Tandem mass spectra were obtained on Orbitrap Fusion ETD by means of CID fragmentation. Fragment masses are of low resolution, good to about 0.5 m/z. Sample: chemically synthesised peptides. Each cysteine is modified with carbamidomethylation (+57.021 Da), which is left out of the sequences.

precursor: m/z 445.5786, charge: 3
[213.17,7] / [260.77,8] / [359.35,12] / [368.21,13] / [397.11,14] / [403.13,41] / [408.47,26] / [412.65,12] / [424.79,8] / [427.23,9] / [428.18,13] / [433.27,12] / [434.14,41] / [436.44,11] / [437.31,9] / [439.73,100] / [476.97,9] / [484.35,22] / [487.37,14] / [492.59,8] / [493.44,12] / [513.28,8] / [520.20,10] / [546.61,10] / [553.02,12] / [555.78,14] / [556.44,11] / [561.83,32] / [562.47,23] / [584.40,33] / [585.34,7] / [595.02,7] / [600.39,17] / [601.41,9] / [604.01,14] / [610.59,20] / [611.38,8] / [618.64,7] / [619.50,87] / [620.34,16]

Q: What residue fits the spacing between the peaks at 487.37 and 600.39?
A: Observed difference: 113.02. Matching residue: leucine or isoleucine (L/I). Residue mass: 113.08.

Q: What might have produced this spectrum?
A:
  PDAVHSQLSRPK [firm]

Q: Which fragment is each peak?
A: {"487.37": "y4+", "600.39": "y5+", "408.47": "y7++", "476.97": "y8++", "561.83": "y10++", "619.50": "y11++", "213.17": "b2+", "520.20": "b5+", "260.77": "b5++", "368.21": "b7++", "424.79": "b8++", "546.61": "b10++", "595.02": "b11++", "439.73": "precursor-H2O+++", "601.41": "y5+ iso1"}

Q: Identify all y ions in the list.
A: y4, y5, y7, y8, y10 and y11.